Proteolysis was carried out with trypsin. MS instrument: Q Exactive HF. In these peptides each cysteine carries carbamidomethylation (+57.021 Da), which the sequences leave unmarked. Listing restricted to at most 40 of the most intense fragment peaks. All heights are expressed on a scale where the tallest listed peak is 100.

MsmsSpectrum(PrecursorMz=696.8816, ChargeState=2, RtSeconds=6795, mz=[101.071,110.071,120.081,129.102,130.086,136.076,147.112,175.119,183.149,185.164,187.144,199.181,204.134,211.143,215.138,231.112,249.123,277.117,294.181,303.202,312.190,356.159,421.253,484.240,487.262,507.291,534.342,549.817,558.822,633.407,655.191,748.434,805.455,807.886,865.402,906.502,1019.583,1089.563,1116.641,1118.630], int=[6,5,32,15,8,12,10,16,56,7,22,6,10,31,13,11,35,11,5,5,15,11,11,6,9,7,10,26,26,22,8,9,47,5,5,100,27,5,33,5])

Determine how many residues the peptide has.
Number of residues: 12.

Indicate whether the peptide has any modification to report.
Negative.

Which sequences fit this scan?
EFPLTGDVIFVR, 99%

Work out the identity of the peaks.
{"y8": 906.502, "int. PL-CO": 183.149, "y7": 805.455, "a2": 249.123, "y10": 1116.641, "immonium F": 120.081, "int. PL": 211.143, "y9": 1019.583, "y10-H2O++": 549.817, "y10++": 558.822, "int. LT-CO": 187.144, "y5": 633.407, "y1": 175.119, "int. PLT": 312.190, "int. LT": 215.138, "b3-H2O": 356.159, "y3": 421.253, "b2": 277.117, "y4": 534.342, "y6": 748.434, "int. PLTGD": 484.240, "int. PLT-H2O": 294.181}

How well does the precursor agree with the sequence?
Theoretical m/z = 696.8797, thus error = +2.7 ppm.

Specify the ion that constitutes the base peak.
m/z 906.502 is y8: the last 8 residues (TGDVIFVR), charge 1+.

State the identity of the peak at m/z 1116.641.
Identity of m/z 1116.641: y10 - the last 10 residues (PLTGDVIFVR), charge 1+.

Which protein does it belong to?
Na+/H+ antiporter (BATR1942_03465, A0ABN3ZA87), residues 563 to 574.